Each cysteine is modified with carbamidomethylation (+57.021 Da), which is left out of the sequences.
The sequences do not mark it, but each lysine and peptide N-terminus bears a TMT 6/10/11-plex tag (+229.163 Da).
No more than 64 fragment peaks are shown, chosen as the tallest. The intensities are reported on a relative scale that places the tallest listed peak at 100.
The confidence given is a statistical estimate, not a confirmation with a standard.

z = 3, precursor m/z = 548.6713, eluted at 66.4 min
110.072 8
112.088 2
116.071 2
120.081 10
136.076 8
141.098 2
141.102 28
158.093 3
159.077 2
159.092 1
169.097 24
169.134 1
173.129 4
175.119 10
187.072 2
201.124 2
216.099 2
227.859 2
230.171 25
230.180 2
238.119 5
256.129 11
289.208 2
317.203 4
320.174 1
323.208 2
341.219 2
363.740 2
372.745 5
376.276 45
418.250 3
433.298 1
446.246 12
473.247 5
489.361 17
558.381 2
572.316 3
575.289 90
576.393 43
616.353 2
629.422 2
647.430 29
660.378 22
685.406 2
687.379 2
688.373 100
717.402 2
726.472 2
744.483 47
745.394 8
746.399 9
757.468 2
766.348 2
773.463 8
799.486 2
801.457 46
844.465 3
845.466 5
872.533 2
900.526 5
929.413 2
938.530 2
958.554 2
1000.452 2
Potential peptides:
1) SEEIIVPASIK | 99%
Formula: C69[13C]8H132N14[15N]2O22 | Precursor mass error: +0.6 ppm | Bond coverage: 10 of 10 | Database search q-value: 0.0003 | Neutral mass: 1642.992 Da | Residues whose order the peaks leave open: none
Assigned peaks:
376.276: y1
489.361: y2
576.393: y3
647.430: y4
744.483: y5
372.745: y5++
317.203: b1
446.246: b2
575.289: b3
688.373: b4
801.457: b5
900.526: b6
558.381: y3-H2O
629.422: y4-H2O
726.472: y5-H2O
363.740: y5-H2O++
289.208: a1
418.250: a2
660.378: a4
773.463: a5
872.533: a6
141.102: internal PA-CO
159.077: internal AS
169.097: internal PA
173.129: internal SI-CO
201.124: internal SI
238.119: internal PAS-H2O
256.129: internal PAS
230.171: whole tag

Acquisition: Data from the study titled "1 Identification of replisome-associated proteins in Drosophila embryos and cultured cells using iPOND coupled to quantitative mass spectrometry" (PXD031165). Sample origin: Drosophila melanogaster. iPOND (isolation of proteins on nascent DNA) coupled to TMT quantitative proteomics was used to identify replication fork-associated proteins in post-MZT Drosophila embryos and cultured S2 cells. EdU pulse-labelled samples were compared with thymidine chase controls across biological replicates multiplexed in one TMT experiment per system. Sample details: extract: iPOND streptavidin pull-down of EdU-labelled nascent chromatin; multiplexed conditions: EdU pulse and thymidine chase replicates. The digestion used trypsin. The spectra were recorded with HCD fragmentation.